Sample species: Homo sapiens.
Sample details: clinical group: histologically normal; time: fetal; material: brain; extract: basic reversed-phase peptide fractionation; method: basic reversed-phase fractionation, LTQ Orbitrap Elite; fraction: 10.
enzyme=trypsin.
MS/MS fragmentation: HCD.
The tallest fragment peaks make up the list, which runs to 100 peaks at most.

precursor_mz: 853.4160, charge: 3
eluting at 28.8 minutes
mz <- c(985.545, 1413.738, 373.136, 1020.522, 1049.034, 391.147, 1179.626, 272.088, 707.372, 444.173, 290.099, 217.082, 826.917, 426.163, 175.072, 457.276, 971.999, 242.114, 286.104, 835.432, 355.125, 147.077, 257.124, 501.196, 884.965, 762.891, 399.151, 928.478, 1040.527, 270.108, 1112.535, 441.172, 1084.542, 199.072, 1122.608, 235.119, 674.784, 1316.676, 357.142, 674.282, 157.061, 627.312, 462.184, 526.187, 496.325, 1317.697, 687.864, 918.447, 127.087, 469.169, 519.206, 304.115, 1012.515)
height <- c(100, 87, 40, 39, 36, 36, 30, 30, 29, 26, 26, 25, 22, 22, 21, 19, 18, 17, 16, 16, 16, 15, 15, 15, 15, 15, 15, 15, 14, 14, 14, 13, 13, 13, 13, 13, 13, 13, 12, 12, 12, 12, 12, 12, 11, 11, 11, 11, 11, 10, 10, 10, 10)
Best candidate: SSDTAGPSSVQQPHGHPTSSRPVNK - 99%
PTMs: none; Formula: C105H168N36O39; Precursor mass error: -0.3 ppm; Bonds covered: 15 of 24; Protein match: Rap guanine nucleotide exchange factor 2 (RAPGEF2, Q9Y4G8); Residues: 1441-1465; Protein's organism: Homo sapiens
What each peak is: [(985.55, "y9+"), (1413.74, "y13+"), (373.14, "b4-H2O+"), (1020.52, "y19++"), (1049.03, "y20++"), (391.15, "b4+"), (1179.63, "y11+"), (272.09, "b3-H2O+"), (707.37, "y13++"), (444.17, "b5-H2O+"), (290.10, "b3+"), (217.08, "int DT"), (826.92, "y15-NH3++"), (175.07, "b2+"), (457.28, "y4+"), (972.00, "y18++"), (242.11, "int GPS"), (286.10, "int SDT-H2O"), (835.43, "y15++"), (147.08, "a2+"), (257.12, "int QQ"), (501.20, "b6-H2O+"), (884.97, "y16++"), (762.89, "y14-NH3++"), (928.48, "y17++"), (1040.53, "y20-NH3++"), (199.07, "int DT-H2O"), (1122.61, "y10+"), (235.12, "int PH"), (1316.68, "y12+"), (157.06, "b2-H2O+"), (627.31, "int PSSVQQ"), (462.18, "b5+"), (519.21, "b6+"), (304.12, "int SDT")]